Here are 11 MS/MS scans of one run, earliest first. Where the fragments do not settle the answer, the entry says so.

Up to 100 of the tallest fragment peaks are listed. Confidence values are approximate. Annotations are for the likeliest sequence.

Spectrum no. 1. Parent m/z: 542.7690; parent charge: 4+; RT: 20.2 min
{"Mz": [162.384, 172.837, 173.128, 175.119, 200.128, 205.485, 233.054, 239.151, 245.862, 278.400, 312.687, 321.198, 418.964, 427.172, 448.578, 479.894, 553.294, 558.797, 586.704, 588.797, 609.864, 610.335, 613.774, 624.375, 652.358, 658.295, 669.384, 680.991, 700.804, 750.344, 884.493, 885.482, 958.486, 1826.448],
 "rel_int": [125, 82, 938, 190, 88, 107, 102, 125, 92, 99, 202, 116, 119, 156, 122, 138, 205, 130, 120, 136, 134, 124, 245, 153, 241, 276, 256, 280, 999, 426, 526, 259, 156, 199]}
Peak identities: 175.119 -> y1; 553.294 -> b5-NH3; 613.774 -> y10 2+; 652.358 -> b6-NH3; 669.384 -> b6; 700.804 -> y12 2+; 750.344 -> y13 2+
First choice: KGRPMVVSSGMQSMETMRR (60%)

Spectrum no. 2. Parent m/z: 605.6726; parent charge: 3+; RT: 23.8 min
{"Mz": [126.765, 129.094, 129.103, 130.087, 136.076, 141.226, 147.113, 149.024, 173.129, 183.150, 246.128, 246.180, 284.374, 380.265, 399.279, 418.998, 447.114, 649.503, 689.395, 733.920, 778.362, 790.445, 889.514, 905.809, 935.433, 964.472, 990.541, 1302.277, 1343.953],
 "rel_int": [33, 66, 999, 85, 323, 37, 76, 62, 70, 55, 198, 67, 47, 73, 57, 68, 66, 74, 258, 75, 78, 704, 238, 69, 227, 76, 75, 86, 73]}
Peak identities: 129.103 -> a2; 130.087 -> y1-NH3; 136.076 -> Imm-Y; 147.113 -> y1; 246.180 -> y2; 380.265 -> b4-H2O; 689.395 -> y6; 790.445 -> y7; 889.514 -> y8; 990.541 -> y9
First choice: GVKLYYTTVTASREVK (90%)
Modified residues: none
Calculated monoisotopic mass: 1813.9938 Da
Share of listed intensity explained: 66%
Backbone bonds with an ion: 6 of 15
Species: Salmo salar

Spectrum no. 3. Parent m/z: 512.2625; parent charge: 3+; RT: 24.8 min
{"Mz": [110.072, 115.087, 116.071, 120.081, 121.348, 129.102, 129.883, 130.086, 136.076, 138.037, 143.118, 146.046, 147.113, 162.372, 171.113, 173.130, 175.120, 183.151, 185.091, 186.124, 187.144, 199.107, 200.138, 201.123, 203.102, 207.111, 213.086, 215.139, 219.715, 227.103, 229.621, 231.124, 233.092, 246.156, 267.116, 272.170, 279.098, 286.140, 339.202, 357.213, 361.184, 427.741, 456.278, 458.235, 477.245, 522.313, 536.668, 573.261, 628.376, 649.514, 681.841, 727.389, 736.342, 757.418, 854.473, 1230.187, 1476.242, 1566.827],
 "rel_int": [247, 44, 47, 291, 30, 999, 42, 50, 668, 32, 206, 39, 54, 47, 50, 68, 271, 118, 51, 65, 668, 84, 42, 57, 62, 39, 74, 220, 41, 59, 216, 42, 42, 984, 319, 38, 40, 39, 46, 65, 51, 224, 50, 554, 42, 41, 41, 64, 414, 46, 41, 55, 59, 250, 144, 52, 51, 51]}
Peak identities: 136.076 -> Imm-Y; 175.120 -> y1; 185.091 -> internal-DP-CO; 187.144 -> a2; 213.086 -> internal-DP; 215.139 -> b2; 229.621 -> y4 2+; 246.156 -> y2; 279.098 -> internal-YD; 339.202 -> internal-VKE-H2O; 357.213 -> internal-VKE; 361.184 -> y3; 456.278 -> internal-VKEV; 458.235 -> y4; 573.261 -> y5
First choice: TLVKEVEYDPDAR (85%)
Modified residues: none
Calculated monoisotopic mass: 1533.7675 Da
Share of listed intensity explained: 46%
Backbone bonds with an ion: 6 of 12
Species: Salmo salar

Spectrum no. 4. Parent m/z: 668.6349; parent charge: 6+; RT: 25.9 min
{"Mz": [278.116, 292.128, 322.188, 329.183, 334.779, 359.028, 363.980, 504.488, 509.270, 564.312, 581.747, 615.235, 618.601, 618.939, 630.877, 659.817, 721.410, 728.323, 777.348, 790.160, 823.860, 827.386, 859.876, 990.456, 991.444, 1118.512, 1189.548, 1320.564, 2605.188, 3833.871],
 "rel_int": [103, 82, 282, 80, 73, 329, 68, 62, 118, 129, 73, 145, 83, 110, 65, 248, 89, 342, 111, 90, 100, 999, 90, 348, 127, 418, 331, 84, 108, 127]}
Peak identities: none made
First choice: no peptide assigned

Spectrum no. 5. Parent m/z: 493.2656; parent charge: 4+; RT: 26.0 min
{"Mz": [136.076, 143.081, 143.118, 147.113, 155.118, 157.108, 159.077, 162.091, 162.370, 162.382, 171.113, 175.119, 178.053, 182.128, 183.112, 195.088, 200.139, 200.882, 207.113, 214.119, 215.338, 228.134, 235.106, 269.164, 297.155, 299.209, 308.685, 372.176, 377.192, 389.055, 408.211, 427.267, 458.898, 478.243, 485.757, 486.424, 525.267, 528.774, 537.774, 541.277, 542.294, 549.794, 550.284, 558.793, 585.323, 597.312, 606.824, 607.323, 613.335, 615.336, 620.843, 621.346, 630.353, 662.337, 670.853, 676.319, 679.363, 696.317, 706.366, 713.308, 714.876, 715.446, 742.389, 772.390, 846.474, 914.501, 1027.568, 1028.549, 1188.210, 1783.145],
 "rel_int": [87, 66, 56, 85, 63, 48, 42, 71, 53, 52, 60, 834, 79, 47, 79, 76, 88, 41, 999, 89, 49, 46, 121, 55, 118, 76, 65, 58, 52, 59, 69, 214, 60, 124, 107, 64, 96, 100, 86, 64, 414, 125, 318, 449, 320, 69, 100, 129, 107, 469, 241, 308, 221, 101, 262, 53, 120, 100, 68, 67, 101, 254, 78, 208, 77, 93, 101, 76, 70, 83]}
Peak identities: none made
First choice: no confident match

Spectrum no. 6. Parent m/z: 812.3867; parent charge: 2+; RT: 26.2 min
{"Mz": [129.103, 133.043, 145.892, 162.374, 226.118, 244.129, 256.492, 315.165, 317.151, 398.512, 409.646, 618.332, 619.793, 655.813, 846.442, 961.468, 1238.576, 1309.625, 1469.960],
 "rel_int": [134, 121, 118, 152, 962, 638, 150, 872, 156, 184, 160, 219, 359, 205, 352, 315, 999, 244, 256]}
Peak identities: none made
First choice: unidentified

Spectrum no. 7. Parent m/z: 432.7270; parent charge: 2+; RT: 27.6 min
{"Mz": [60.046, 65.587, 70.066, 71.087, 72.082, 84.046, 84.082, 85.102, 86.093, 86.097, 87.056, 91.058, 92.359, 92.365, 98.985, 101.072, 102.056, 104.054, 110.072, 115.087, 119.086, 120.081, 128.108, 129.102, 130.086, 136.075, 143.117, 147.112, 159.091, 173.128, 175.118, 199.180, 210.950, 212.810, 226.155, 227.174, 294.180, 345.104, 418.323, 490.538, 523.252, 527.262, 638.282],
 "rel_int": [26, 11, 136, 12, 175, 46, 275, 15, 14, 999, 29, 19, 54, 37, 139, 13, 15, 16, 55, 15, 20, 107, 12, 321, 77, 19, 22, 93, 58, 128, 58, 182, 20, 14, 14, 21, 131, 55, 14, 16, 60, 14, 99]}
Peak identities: 84.082 -> Imm-K-NH3; 86.097 -> Imm-L/I; 120.081 -> Imm-F; 129.102 -> y1-H2O; 130.086 -> y1-NH3; 147.112 -> y1; 199.180 -> a2; 227.174 -> b2; 294.180 -> y2; 345.104 -> internal-DGGD; 523.252 -> y5; 638.282 -> y6
First choice: LLDGGDFK (60%)

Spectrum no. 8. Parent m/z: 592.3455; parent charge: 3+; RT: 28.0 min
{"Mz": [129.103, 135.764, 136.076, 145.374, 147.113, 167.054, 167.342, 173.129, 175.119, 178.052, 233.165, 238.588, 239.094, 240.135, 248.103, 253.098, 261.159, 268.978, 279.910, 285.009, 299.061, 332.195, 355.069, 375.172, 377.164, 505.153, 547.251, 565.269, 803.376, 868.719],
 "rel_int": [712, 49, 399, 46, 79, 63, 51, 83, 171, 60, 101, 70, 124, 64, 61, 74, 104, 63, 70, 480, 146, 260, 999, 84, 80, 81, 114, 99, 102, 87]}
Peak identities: none made
First choice: no peptide assigned

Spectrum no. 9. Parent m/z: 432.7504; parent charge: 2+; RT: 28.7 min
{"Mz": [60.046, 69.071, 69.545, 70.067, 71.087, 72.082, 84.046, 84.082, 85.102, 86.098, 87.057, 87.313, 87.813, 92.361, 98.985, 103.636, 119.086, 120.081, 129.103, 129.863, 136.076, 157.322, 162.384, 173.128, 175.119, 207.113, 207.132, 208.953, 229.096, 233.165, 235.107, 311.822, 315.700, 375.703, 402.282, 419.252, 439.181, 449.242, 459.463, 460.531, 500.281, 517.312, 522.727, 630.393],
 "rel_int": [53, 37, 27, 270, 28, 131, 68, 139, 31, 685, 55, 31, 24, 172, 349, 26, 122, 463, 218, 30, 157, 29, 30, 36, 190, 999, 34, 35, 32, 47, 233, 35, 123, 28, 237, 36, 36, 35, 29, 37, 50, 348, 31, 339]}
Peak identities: none made
First choice: no reliable match

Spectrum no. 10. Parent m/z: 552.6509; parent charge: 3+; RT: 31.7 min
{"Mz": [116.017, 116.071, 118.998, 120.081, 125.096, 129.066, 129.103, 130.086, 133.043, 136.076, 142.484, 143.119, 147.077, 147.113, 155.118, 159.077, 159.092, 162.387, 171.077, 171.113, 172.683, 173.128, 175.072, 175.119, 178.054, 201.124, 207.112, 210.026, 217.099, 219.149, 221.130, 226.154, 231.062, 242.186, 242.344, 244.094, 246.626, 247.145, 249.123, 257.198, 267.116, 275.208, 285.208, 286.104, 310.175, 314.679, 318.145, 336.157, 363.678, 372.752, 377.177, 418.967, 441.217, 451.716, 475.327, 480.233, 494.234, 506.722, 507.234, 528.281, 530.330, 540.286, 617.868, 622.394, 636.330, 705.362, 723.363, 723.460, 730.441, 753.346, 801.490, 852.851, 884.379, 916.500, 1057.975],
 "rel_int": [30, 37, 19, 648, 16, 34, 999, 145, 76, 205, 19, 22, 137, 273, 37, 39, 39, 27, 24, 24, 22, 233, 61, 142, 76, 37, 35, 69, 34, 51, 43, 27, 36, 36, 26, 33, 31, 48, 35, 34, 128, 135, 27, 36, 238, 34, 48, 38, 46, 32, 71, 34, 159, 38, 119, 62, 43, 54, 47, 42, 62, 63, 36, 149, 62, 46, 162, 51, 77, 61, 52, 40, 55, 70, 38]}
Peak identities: 120.081 -> Imm-F; 129.103 -> y1-H2O; 130.086 -> y1-NH3; 147.077 -> a2; 147.113 -> y1; 175.072 -> b2; 244.094 -> b3-H2O; 257.198 -> y2-H2O; 275.208 -> y2; 318.145 -> internal-TFS-H2O; 336.157 -> internal-TFS; 475.327 -> y4; 622.394 -> y5; 636.330 -> b6; 705.362 -> b7-H2O; 723.363 -> b7
First choice: SSSFKVSPLTFSIKK (90%)
Modified residues: none
Calculated monoisotopic mass: 1654.9294 Da
Share of listed intensity explained: 48%
Backbone bonds with an ion: 7 of 14

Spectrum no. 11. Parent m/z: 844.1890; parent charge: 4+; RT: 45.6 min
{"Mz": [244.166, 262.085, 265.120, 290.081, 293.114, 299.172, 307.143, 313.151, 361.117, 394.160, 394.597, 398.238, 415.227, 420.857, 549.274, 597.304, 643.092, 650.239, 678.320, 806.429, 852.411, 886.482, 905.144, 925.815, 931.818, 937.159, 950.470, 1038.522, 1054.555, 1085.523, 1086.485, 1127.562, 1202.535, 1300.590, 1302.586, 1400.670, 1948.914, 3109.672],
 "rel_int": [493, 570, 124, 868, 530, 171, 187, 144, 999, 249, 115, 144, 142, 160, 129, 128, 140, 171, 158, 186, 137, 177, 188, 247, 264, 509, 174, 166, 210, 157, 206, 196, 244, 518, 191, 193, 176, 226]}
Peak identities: none made
First choice: none found

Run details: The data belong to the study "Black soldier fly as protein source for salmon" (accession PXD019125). Sample species: Salmo salar. The study tested how diets with graded levels of black soldier fly larvae meal or paste, replacing part of the protein of a fishmeal and plant protein control diet, affect gut health, immune response and the skin mucus proteome of pre-smolt Atlantic salmon. Seven diets (two controls, three larvae meal levels, two larvae paste levels) were fed to triplicate tanks for seven weeks, and skin mucus from three fish per diet was analysed by label-free proteomics. The sample: material: skin mucus; time: 7 weeks of feeding. Protease for the digest: trypsin. Setup: Q Exactive, HCD.